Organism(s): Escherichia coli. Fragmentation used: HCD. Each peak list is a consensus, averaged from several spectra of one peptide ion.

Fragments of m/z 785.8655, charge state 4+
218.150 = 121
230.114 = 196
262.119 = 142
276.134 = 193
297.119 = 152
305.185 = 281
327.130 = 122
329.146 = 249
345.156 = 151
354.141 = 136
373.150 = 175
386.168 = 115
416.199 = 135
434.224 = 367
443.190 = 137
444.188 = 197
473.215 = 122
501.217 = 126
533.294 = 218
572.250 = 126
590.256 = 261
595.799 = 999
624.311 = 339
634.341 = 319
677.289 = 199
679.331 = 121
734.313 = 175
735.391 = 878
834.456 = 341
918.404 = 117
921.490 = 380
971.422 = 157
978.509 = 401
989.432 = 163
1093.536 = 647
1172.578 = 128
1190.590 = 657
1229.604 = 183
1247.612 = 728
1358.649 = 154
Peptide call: AEQGGFSGPSATQSQAGGFQGPN(deam)GSVTTVESAK
ID confidence: 0.99
Modifications: deamidation on N23
Formula: C131H202N38O52
Theoretical neutral mass: 3139.4330 Da
Explained intensity: 89%
Cleavages seen: 20 of 32
Source protein: Protein YgiW (ygiW, P0ADU5)
Annotated peaks:
218.150 = 121 (y2)
230.114 = 196 (internal TQ)
262.119 = 142 (internal GGF)
276.134 = 193 (internal FQ)
297.119 = 152 (unassigned)
305.185 = 281 (y3)
327.130 = 122 (internal GPN(deam)G)
329.146 = 249 (b3)
345.156 = 151 (unassigned)
354.141 = 136 (unassigned)
373.150 = 175 (unassigned)
386.168 = 115 (b4)
416.199 = 135 (unassigned)
434.224 = 367 (y4)
443.190 = 137 (b5)
444.188 = 197 (unassigned)
473.215 = 122 (unassigned)
501.217 = 126 (unassigned)
533.294 = 218 (y5)
572.250 = 126 (b6-H2O)
590.256 = 261 (b6)
595.799 = 999 (y12++)
624.311 = 339 (y13++)
634.341 = 319 (y6)
677.289 = 199 (b7)
679.331 = 121 (y14-H2O++)
734.313 = 175 (b8)
735.391 = 878 (y7)
834.456 = 341 (y8)
918.404 = 117 (b10)
921.490 = 380 (y9)
971.422 = 157 (b11-H2O)
978.509 = 401 (y10)
989.432 = 163 (b11)
1093.536 = 647 (y11)
1172.578 = 128 (y12-H2O)
1190.590 = 657 (y12)
1229.604 = 183 (y13-H2O)
1247.612 = 728 (y13)
1358.649 = 154 (y14-NH3)